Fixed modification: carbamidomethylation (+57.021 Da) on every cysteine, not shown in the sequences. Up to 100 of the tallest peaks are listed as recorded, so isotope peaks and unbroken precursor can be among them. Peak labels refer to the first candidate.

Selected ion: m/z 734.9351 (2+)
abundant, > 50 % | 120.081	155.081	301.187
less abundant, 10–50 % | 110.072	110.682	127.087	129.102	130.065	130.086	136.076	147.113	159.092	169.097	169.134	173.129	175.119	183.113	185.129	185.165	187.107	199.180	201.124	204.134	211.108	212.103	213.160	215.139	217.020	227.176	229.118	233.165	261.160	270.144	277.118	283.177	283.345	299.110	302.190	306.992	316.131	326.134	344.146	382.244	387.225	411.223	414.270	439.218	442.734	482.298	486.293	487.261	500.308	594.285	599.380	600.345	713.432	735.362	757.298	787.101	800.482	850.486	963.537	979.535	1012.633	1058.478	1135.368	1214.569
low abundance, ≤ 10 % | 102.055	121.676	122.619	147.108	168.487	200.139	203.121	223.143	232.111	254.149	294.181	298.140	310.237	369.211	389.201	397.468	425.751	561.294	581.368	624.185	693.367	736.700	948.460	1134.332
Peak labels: 147.113 -> y1 +K, 204.134 -> y2 +G, 301.187 -> y3 +P, 414.270 -> y4 +I, 800.482 -> y8, 1012.633 -> y10 +VI, 229.118 -> b2 +EV, 344.146 -> b3 +D, 129.102 -> y1-H2O, 130.086 -> y1-NH3, 187.107 -> y2-NH3, 283.177 -> y3-H2O, 581.368 -> y6-NH3, 211.108 -> b2-H2O, 326.134 -> b3-H2O, 439.218 -> b4-H2O, 102.055 -> a1, 201.124 -> a2, 387.225 -> int. ITTA, 302.190 -> y3 iso1
Top candidate: EVDIVITTALIPGK
Posterior probability: 0.99
Molecular formula: C67H117N15O21; Error: +0.5 ppm; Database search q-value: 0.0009; Residues whose order the peaks leave open: E1-V2, V5-I6, T7-L10

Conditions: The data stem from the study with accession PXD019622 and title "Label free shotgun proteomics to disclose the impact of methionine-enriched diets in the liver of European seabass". This one is from Dicentrarchus labrax. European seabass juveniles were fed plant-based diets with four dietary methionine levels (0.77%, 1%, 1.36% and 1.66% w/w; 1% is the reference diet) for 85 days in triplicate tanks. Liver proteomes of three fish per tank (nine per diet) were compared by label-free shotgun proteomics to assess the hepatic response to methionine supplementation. Conditions of this sample: material: liver; time: 85 days of feeding. The digestion used trypsin. MS/MS acquired on Q Exactive.